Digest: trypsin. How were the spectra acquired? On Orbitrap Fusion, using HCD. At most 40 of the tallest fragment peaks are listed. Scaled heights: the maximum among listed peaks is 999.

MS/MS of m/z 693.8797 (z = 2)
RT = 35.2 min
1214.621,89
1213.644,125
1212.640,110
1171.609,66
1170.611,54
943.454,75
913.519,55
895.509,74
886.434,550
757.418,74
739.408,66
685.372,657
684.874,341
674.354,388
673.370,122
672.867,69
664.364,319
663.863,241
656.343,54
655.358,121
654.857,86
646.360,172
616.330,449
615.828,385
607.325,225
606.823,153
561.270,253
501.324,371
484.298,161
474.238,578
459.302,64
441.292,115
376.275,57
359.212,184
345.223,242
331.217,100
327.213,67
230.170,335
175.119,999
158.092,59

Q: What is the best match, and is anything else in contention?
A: (+229.16)-EDSLPDGLRR (0.99)

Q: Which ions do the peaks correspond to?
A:
- y1, 175.119
- parent-NH3 2+, 685.372
- b2, 474.238
- b6, 886.434
- b4, 674.354
- y4, 501.324
- parent-H2O 2+, 684.874
- whole tag, 230.170
- b3, 561.270
- b9 2+ isotope, 607.325
- b1, 359.212
- a4, 646.360
- y4-NH3, 484.298
- b9 2+, 606.823
- b9 isotope, 1213.644
- b9, 1212.640
- y2, 331.217
- b7, 943.454
- y8-H2O, 895.509
- int. GLR, 327.213
- y1-NH3, 158.092
- y8, 913.519
- b4-H2O, 656.343

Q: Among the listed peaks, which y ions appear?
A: y1, y2, y4 and y8.